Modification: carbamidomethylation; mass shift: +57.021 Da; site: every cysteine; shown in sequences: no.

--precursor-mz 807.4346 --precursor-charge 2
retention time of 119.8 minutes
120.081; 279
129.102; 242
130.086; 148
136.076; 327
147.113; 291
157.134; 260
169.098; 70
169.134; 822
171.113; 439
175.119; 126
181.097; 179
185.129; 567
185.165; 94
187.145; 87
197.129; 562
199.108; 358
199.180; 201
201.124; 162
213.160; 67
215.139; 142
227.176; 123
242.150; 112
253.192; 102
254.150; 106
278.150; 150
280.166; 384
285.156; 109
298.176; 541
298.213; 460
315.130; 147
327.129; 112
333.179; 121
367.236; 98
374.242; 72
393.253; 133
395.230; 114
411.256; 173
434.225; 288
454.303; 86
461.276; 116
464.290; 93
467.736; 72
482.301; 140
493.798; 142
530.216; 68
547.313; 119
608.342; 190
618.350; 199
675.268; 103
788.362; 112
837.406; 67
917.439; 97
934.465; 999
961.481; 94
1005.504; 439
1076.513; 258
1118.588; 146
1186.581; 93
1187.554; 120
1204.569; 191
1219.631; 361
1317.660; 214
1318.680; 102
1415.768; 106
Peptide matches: {"PTPVTLAPNDFSNIK": "high"}
PTMs: none
Elemental formula: C73H116N18O23
Theoretical neutral mass: 1612.8461 Da
Error: +5.3 ppm
Intensity explained: 46%
Source protein: Coatomer subunit beta (copb-1, Q9TYL9)
Position in protein: 781-795
Species: Caenorhabditis elegans
Measured neutral mass: 1612.855 Da
Order not fixed by the main ion series: P1-T2, P3-V4, N9-D10, N13-I14
Peak assignments:
120.081; 279 [imm(F)]
129.102; 242 [y1-H2O]
130.086; 148 [y1-NH3]
136.076; 327 [none]
147.113; 291 [y1]
157.134; 260 [none]
169.098; 70 [none]
169.134; 822 [none]
171.113; 439 [a2]
175.119; 126 [none]
181.097; 179 [b2-H2O]
185.129; 567 [none]
185.165; 94 [none]
187.145; 87 [none]
197.129; 562 [none]
199.108; 358 [b2]
199.180; 201 [none]
201.124; 162 [none]
213.160; 67 [none]
215.139; 142 [none]
227.176; 123 [none]
242.150; 112 [none]
253.192; 102 [none]
254.150; 106 [none]
278.150; 150 [b3-H2O]
280.166; 384 [internal-TPV-H2O]
285.156; 109 [none]
298.176; 541 [internal-TPV]
298.213; 460 [none]
315.130; 147 [none]
327.129; 112 [internal-PND]
333.179; 121 [none]
367.236; 98 [a4]
374.242; 72 [y3]
393.253; 133 [none]
395.230; 114 [b4]
411.256; 173 [none]
434.225; 288 [none]
454.303; 86 [none]
461.276; 116 [y4]
464.290; 93 [none]
467.736; 72 [y8²⁺]
482.301; 140 [internal-PVTLA]
493.798; 142 [none]
530.216; 68 [none]
547.313; 119 [none]
608.342; 190 [y5]
618.350; 199 [none]
675.268; 103 [none]
788.362; 112 [none]
837.406; 67 [y7]
917.439; 97 [y8-NH3]
934.465; 999 [y8]
961.481; 94 [none]
1005.504; 439 [y9]
1076.513; 258 [none]
1118.588; 146 [y10]
1186.581; 93 [none]
1187.554; 120 [none]
1204.569; 191 [none]
1219.631; 361 [y11]
1317.660; 214 [none]
1318.680; 102 [none]
1415.768; 106 [y13]

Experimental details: Species in the dataset: Caenorhabditis elegans and Homo sapiens. The peptides result from digestion with trypsin. These are HCD spectra acquired on Q Exactive HF.